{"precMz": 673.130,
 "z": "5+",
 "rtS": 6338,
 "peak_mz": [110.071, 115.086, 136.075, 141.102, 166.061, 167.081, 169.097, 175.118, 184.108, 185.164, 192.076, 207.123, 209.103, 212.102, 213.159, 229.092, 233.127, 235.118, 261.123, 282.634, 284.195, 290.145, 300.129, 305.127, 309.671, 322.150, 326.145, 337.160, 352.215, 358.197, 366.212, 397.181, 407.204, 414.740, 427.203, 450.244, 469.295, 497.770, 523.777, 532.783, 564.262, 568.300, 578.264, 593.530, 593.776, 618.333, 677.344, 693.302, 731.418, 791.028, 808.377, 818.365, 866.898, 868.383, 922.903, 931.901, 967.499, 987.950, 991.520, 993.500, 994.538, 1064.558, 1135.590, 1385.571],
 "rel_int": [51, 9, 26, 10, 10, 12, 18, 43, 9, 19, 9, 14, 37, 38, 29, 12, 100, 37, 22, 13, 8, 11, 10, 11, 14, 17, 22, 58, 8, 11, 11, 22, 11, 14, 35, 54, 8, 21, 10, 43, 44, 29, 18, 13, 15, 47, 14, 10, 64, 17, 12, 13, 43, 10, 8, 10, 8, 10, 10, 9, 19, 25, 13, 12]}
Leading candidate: AHQLPALPYPNNALEPHIDETTMMIHHDR - confident, 99%
Elemental formula: C147H225N43O44S2
Explained intensity: 70%
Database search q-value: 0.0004
Measured neutral mass: 3360.614 Da
Order not fixed by the main ion series: A1-H2, P5-A6, P10-A13, L14-E15, H17-I18, D19-M24
Interpreted peaks:
PY-CO internal 233.13
b7 731.42
b3 337.16
b4 450.24
immonium H 110.07
b6 618.33
y4 564.26
y14 2+ 866.90
y1 175.12
PN internal 212.10
PH internal 235.12
b2 209.10
y3 427.20
immonium Y 136.08
PY internal 261.12
PNN internal 326.15
PNNA internal 397.18
y14 3+ 578.26
PA internal 169.10
y20 3+ 791.03
b8 2+ 414.74
y5 677.34
PH-CO internal 207.12
b6 2+ 309.67
y4 2+ 282.63
y13 2+ 818.37
NN internal 229.09
y2 290.15
b7 2+ 366.21
y16 2+ 987.95
y11 2+ 693.30
PA-CO internal 141.10
NNA internal 300.13
PN-CO internal 184.11
y15-NH3 2+ 922.90

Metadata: Protease used: trypsin. Spectra were acquired by HCD fragmentation; the instrument was Q Exactive.